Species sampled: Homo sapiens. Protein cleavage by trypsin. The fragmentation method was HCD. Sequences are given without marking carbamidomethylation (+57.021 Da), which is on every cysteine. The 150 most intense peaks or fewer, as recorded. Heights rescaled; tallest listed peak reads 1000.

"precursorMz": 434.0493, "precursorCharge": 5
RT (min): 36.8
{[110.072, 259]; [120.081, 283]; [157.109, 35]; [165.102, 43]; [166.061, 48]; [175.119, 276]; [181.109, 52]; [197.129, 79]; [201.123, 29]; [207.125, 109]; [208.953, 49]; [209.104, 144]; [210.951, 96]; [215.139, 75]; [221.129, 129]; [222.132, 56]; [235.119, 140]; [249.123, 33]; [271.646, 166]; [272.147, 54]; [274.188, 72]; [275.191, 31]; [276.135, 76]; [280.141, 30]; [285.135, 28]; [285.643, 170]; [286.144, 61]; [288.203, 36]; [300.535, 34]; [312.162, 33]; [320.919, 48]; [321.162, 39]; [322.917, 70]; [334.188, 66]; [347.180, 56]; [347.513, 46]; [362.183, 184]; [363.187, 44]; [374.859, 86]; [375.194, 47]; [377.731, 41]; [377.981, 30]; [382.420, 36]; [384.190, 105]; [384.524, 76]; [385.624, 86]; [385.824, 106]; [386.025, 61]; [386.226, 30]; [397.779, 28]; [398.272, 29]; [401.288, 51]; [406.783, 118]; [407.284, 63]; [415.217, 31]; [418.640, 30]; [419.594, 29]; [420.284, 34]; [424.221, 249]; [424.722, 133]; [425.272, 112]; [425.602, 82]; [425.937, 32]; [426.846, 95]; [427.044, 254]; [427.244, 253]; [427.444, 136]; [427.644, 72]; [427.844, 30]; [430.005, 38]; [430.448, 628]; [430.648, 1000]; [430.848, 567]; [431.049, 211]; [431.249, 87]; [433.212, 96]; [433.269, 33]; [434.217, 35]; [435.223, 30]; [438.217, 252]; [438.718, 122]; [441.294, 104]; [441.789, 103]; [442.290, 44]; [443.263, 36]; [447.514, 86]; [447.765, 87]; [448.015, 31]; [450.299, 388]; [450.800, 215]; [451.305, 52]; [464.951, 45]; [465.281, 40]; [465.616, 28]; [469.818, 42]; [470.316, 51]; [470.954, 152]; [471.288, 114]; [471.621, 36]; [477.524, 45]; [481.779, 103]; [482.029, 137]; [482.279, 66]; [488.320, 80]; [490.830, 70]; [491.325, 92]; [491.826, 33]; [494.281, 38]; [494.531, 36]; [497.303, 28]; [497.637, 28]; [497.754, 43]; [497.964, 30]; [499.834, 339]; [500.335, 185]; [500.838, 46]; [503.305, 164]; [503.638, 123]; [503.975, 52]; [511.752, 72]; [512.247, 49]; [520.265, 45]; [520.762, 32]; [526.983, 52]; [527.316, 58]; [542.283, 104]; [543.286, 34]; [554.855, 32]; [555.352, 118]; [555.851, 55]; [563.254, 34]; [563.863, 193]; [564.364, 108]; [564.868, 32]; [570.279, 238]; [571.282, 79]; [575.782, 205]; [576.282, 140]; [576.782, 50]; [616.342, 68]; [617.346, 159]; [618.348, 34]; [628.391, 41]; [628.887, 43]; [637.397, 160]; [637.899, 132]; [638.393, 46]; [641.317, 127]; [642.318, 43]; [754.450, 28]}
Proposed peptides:
#1 ELHAHAPHFQVSLLRVRR (99%)
Modifications: none
Formula: C97H156N34O23
Theoretical neutral mass: 2165.2083 Da
Precursor error: +0.9 ppm
Matched intensity: 66%
Bonds covered: 10 of 17
Precursor neutral mass: 2165.210 Da
Residues the ladder does not order: E1-L2, H3-H5, L13-R17
Interpreted peaks:
prec-NH3(5+)	430.648
prec-H2O(5+)	430.448
prec-NH3(5+) iso1	430.848
y7(2+)	450.299
y8(2+)	499.834
imm(F)	120.081
y1	175.119
imm(H)	110.072
b8-H2O(2+)	438.217
b5-H2O	570.279
y7(2+) iso1	450.800
prec-NH3(5+) iso2	431.049
b10-H2O(2+)	575.782
y9(2+)	563.863
y8(2+) iso1	500.335
b3-H2O	362.183
b5-H2O(2+)	285.643
y12(3+)	503.305
y10(2+)	637.397
y11(3+)	470.954
internal-HA	209.104
internal-PH	235.119
b10-H2O(2+) iso1	576.282
y10(2+) iso1	637.899
b6-H2O	641.317
y12(3+) iso1	503.638
b8-H2O(2+) iso1	438.718
y9-NH3(2+)	555.352
y6(2+)	406.783
y11(3+) iso1	471.288
y10(3+)	425.272
internal-PH-CO	207.125
y9(2+) iso1	564.364
y16(5+) iso1	385.824
y7-H2O(2+)	441.294
y7-NH3(2+)	441.789
y8-NH3(2+)	491.325
prec-NH3(5+) iso3	431.249
y16(5+)	385.624
b5-H2O iso1	571.282
internal-FQ	276.135
a2	215.139
b9-H2O(2+)	511.752
y8-H2O(2+)	490.830
y6(2+) iso1	407.284
y16(5+) iso2	386.025
b5-H2O(2+) iso1	286.144
y13(3+) iso1	527.316
y9-NH3(2+) iso1	555.851
y12(3+) iso2	503.975
y7(2+) iso2	451.305
internal-HA-CO	181.109
y13(3+)	526.983
b10-H2O(2+) iso2	576.782
y8(2+) iso2	500.838
y7-NH3(2+) iso1	442.290
b3-H2O iso1	363.187
b6-H2O iso1	642.318
y10-NH3(2+)	628.887
y10-H2O(2+)	628.391
b6-H2O(2+)	321.162
y11(3+) iso2	471.621
y1-H2O	157.109
y7(3+)	300.535
y8-NH3(2+) iso1	491.826
y9(2+) iso2	564.868
y9-H2O(2+)	554.855
internal-AHA	280.141
y16(5+) iso3	386.226
y6-NH3(2+)	398.272
internal-SL	201.123
internal-HF	285.135
y12(2+)	754.450